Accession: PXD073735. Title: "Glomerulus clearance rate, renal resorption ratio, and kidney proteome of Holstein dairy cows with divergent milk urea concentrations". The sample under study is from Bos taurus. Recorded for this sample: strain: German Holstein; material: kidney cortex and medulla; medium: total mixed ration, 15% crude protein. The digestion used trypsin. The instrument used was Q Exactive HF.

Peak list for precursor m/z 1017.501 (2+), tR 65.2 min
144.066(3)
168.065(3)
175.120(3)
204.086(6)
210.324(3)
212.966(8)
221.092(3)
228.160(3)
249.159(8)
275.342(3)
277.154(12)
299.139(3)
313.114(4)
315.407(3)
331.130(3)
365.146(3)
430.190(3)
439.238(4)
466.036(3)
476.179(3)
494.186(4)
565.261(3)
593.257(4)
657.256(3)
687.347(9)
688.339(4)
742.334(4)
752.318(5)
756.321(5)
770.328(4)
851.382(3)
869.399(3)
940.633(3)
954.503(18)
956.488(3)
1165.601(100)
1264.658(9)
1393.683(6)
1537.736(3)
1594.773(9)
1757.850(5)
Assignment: IYYGGSEVPNPGITFTYR
Conf.: confident, 99%
Other possibilities: n/a
Elemental formula: C95H136N22O28 | Calculated monoisotopic mass: 2032.9894 Da | Explained intensity: 73% | Bonds covered: 10 of 17 | Taxon: Bos taurus | Neutral mass: 2032.987 Da
Interpreted peaks:
144.066(3) (n/a)
168.065(3) (n/a)
175.120(3) (y1+)
204.086(6) (n/a)
210.324(3) (n/a)
212.966(8) (n/a)
221.092(3) (YG internal)
228.160(3) (n/a)
249.159(8) (a2+)
275.342(3) (n/a)
277.154(12) (b2+)
299.139(3) (n/a)
313.114(4) (n/a)
315.407(3) (n/a)
331.130(3) (n/a)
365.146(3) (YGGS internal)
430.190(3) (n/a)
439.238(4) (y3+)
466.036(3) (n/a)
476.179(3) (n/a)
494.186(4) (n/a)
565.261(3) (n/a)
593.257(4) (n/a)
657.256(3) (n/a)
687.347(9) (y5+)
688.339(4) (n/a)
742.334(4) (a7+)
752.318(5) (b7-H2O+)
756.321(5) (n/a)
770.328(4) (b7+)
851.382(3) (b8-H2O+)
869.399(3) (b8+)
940.633(3) (n/a)
954.503(18) (y8+)
956.488(3) (n/a)
1165.601(100) (y10+)
1264.658(9) (y11+)
1393.683(6) (y12+)
1537.736(3) (y14+)
1594.773(9) (y15+)
1757.850(5) (y16+)